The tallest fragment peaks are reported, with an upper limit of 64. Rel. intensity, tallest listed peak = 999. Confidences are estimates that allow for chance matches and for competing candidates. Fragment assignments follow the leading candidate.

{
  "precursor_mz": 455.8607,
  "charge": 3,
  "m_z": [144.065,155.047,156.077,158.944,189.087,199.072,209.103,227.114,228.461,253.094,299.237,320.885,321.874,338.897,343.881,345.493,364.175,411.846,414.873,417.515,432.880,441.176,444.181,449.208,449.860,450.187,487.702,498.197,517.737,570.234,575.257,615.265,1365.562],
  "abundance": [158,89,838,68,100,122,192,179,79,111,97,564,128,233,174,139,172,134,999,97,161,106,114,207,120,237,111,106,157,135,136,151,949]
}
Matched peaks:
- 156.077: y1
- 227.114: y2
- 364.175: y3
- 449.208: y8 2+
- 517.737: y9 2+
- 345.493: y9 3+
- 575.257: y10 2+
- 570.234: b10 2+
- 209.103: y2-H2O
- 199.072: b2-H2O
- 189.087: a2
- 449.860: precursor-H2O 3+
- 450.187: precursor-NH3 3+
- 1365.562: precursor
Suggested sequence: DTDHGPQNHHAH [99%]
Modified residues: none; Formula: C55H76N22O20; Error: -0.3 ppm; Cleavages seen: 6 of 11; Source protein: Cytosolic 10-formyltetrahydrofolate dehydrogenase (ALDH1L1, O75891); Location: 743-754; Measured neutral mass: 1364.560 Da; Termini: one end was not made by the enzyme; Residues the ladder does not order: D1-T2, G5-H9

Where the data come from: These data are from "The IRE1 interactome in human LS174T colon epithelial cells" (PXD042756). Taxonomy: Homo sapiens. The sample: strain: LS174T; material: colon epithelial cell line. The proteins had been digested by trypsin. The peptides were measured on Q Exactive. These are deconvoluted peaks, so an ion of higher charge, the precursor included, can appear at its 1+ m/z.